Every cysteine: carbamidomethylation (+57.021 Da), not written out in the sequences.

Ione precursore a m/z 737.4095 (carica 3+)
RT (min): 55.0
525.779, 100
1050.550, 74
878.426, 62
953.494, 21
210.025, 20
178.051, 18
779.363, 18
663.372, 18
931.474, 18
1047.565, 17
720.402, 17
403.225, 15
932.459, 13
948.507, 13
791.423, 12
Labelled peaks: 953.494 [y9] | 1050.550 [y10 +P] | 525.779 [y10++] | 720.402 [b6] | 948.507 [b8 +LD] | 1047.565 [b9 +V] | 931.474 [b8-NH3]
Assignment: QHLLDLLDVLPPGSPIPTER
Confidence in the match: very likely, 90%
PTMs: none
Bonds covered: 5 of 19
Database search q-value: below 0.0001
Source protein: GntR family transcriptional regulator (RAM_44055, A0A9R0UDY9)
Protein positions: 29-48
Organism: Amycolatopsis mediterranei
Precursor neutral mass: 2209.207 Da

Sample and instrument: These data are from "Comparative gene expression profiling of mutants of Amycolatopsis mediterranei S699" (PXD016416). Organism(s): Amycolatopsis mediterranei S699. Sample details: material: cells. Peptides were generated by digestion with trypsin. Instrument = Q Exactive.